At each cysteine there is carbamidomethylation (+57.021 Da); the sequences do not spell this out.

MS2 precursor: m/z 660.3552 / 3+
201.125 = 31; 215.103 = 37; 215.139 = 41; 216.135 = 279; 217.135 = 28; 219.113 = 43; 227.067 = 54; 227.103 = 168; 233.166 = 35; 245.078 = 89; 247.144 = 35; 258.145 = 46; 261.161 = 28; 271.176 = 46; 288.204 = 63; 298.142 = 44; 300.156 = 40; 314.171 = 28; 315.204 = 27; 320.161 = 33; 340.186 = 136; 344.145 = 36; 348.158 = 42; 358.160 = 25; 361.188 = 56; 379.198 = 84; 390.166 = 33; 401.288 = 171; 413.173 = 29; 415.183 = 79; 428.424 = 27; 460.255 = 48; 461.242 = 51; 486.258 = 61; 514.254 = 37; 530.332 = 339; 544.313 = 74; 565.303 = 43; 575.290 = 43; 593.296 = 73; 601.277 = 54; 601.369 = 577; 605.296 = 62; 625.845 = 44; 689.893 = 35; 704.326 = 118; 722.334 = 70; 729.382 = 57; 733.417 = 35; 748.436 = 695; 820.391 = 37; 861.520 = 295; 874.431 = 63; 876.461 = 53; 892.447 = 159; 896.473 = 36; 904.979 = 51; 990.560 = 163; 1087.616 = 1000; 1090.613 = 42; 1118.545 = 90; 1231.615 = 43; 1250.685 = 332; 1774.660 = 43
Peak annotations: 288.204 [y2 +LR] | 401.288 [y3 +L] | 530.332 [y4 +E] | 601.369 [y5 +A] | 748.436 [y6 +F] | 861.520 [y7 +L] | 990.560 [y8 +E] | 1087.616 [y9 +P] | 544.313 [y9(2+)] | 1250.685 [y10 +Y] | 625.845 [y10(2+)] | 689.893 [y11(2+) +K] | 733.417 [y12(2+) +S] | 904.979 [y15(2+) +EDV] | 300.156 [b3 +GLE] | 415.183 [b4 +D] | 514.254 [b5 +V] | 601.277 [b6 +S] | 729.382 [b7 +K] | 892.447 [b8 +Y] | 1118.545 [b10 +PE] | 1231.615 [b11 +L] | 271.176 [y2-NH3] | 896.473 [y15-NH3(2+)] | 874.431 [b8-H2O] | 486.258 [a5] | 215.103 [DV internal] | 216.135 [SK internal] | 219.113 [FA internal] | 227.067 [ED-H2O internal] | 227.103 [PE internal] | 233.166 [LF-CO internal] | 245.078 [ED internal] | 261.161 [LF internal] | 314.171 [AEL internal] | 315.204 [VSK internal] | 340.186 [PEL internal] | 344.145 [EDV internal] | 348.158 [FAE internal] | 358.160 [LED internal] | 361.188 [SKY-H2O internal] | 379.198 [SKY internal] | 390.166 [YPE internal] | 461.242 [ELFA internal]
Candidates:
1. GLEDVSKYPELFAELLR: confident
Elemental formula: C91H143N21O28 | Precursor error: +1.3 ppm | Matched intensity: 86% | Protein: Dipeptidase (LOC113517853, A0ABM3MJ15) | Order not shown by the fragments: G1-L2, L16-R17

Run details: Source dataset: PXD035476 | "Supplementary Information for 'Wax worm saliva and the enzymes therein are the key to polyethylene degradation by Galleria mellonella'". The sample derives from Galleria mellonella. Experimental condition: material: saliva; time: larva; medium: beeswax. Proteins were digested with trypsin. Acquisition was done on Q Exactive HF.